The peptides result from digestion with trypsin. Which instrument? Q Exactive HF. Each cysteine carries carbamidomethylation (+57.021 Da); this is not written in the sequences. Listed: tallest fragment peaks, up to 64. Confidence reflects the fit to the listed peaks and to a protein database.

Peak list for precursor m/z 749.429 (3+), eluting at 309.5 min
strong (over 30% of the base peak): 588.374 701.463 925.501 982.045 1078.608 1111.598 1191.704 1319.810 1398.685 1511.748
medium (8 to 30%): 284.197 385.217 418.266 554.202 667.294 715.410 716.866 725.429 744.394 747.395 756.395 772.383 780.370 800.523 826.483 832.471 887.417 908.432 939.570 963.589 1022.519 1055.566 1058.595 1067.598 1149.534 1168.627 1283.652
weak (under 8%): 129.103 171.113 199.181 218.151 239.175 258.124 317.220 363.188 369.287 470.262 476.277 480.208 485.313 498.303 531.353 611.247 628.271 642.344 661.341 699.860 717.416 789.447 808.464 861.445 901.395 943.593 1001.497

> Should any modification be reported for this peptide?
Nope.

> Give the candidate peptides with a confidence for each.
1. LGLLGESEQKLDYVLGLTVAK, confident

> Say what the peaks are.
y2 +AK: 218.151
y3 +V: 317.220
y4 +T: 418.266
y5 +L: 531.353
y6 +G: 588.374
y7 +L: 701.463
y8 +V: 800.523
y9 +Y: 963.589
y10 +D: 1078.608
y11 +L: 1191.704
y12 +K: 1319.810
y15^2 +SEQ: 832.471
y17^2 +GE: 925.501
y18^2 +L: 982.045
b2 +LG: 171.113
b3 +L: 284.197
b10: 1055.566
b12^2 +LD: 642.344
y1-H2O: 129.103
y20-NH3^2: 1058.595